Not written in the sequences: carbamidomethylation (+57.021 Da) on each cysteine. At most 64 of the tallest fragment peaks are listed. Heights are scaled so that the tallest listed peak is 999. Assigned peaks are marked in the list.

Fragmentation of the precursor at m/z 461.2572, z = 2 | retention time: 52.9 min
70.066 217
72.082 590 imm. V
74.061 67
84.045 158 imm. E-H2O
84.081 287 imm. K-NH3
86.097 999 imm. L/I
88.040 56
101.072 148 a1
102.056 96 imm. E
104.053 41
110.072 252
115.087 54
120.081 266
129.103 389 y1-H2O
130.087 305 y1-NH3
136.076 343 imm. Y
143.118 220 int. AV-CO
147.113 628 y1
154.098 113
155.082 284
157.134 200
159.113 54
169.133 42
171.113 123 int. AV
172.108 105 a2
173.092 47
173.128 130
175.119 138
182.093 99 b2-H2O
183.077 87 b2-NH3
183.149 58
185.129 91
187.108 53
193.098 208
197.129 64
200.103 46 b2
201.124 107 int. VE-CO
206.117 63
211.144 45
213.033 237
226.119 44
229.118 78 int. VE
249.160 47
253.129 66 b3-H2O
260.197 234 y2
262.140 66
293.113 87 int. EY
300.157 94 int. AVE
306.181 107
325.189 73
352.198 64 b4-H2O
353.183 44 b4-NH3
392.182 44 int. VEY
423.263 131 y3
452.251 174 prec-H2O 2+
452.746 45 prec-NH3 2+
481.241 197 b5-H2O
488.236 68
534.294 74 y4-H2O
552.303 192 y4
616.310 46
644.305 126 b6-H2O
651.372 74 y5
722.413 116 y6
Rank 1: QAAVEYLK (99%)
Mods: none | Molecular formula: C42H68N10O13 | Precursor mass error: +3.4 ppm | Matched intensity: 67% | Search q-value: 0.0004 | Protein: Egalitarian protein homolog (egal-1, Q17902) | Position in protein: 188-195 | Measured neutral mass: 920.500 Da | Residues whose order the peaks leave open: Q1-A2

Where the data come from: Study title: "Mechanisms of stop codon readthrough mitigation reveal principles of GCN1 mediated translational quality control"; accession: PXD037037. Species listed for the study: Caenorhabditis elegans and Homo sapiens. Proteins were subjected to digestion with trypsin. Fragmentation by HCD; spectra measured on Q Exactive HF.